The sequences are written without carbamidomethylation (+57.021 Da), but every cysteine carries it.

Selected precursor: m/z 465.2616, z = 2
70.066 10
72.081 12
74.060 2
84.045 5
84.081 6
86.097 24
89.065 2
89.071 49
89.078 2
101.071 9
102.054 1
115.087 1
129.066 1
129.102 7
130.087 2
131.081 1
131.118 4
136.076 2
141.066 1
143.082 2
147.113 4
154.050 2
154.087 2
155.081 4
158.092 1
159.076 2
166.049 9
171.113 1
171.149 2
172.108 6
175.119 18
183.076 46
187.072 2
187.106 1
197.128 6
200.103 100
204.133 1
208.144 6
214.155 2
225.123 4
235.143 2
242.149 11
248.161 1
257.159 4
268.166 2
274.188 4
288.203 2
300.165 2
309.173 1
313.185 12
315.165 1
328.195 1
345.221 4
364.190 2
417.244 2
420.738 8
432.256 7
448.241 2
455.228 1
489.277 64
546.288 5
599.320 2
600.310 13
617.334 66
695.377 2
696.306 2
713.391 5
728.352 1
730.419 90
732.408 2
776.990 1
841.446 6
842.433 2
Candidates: {"AQLQGSAVR": "99%"}
Mods: none; Chemical formula: C38H68N14O13; Theoretical neutral mass: 928.5090 Da; Mass error: -0.4 ppm; Share of listed intensity explained: 76%; Bond coverage: 7 of 8; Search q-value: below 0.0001; Precursor neutral mass: 928.509 Da; Order taken from the database: A1-Q2
Peak assignments: 72.081 is immonium V, 84.045 is immonium Q-NH3, 86.097 is immonium L/I, 101.071 is immonium Q, 131.081 is internal SA-CO, 141.066 is internal SA-H2O, 158.092 is y1-NH3, 159.076 is internal SA, 171.113 is internal AV, 172.108 is a2, 175.119 is y1, 183.076 is b2-NH3, 200.103 is b2, 214.155 is internal QL-CO, 242.149 is internal QL, 257.159 is y2-NH3, 274.188 is y2, 300.165 is y6-H2O^2, 309.173 is y6^2, 313.185 is b3, 315.165 is internal GSAV, 328.195 is y3-NH3, 345.221 is y3, 420.738 is y8-H2O^2, 432.256 is y4, 489.277 is y5, 599.320 is y6-H2O, 600.310 is y6-NH3, 617.334 is y6, 713.391 is y7-NH3, 730.419 is y7, 841.446 is y8-NH3

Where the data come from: The sample material stems from Amycolatopsis mediterranei S699. Proteome profiling compares wild type Amycolatopsis mediterranei S699 with the mutant DCO#34, which produces 24-desmethylrifamycin B, at 42 h and 96 h of growth to study how rifamycin and its analog are made. A strain that does not produce the analog serves as negative control. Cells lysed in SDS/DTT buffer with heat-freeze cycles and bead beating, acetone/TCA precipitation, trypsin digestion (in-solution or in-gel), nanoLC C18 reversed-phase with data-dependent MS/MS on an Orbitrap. Conditions of this sample: material: cells. Proteolytic enzyme: trypsin. Data acquired on Q Exactive.